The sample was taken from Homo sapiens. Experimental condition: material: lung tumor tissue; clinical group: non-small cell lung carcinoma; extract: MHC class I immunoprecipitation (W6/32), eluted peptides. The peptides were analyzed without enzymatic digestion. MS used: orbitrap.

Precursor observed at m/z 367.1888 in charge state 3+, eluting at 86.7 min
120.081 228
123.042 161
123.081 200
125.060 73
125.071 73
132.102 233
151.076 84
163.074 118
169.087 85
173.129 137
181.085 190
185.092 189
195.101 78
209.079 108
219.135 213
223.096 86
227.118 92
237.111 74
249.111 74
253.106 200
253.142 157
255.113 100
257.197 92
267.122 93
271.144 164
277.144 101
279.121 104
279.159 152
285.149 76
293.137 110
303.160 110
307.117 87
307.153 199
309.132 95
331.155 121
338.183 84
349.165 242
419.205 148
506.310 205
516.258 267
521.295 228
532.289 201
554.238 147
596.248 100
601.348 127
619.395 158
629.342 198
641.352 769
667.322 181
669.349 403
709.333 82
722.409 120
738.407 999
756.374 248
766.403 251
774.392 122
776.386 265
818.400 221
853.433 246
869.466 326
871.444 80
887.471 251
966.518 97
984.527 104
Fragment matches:
120.08,immonium F
132.10,y1
185.09,a2
219.14,y2
338.18,y3-H2O
516.26,b4
869.47,y7-H2O
887.47,y7
966.52,y8-H2O
984.53,y8
Top hit: DPFRDLHSL
Match probability: 99%
Modified residues: none
Chemical formula: C49H74N14O15
Calculated monoisotopic mass: 1098.5458 Da
Error: -1.1 ppm
Bond coverage: 5 of 8
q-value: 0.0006
Protein: CDK5 regulatory subunit-associated protein 2 (CDK5RAP2, Q96SN8)
Position in protein: 1586-1594
Species: Homo sapiens
Order taken from the database: F3-R4, D5-H7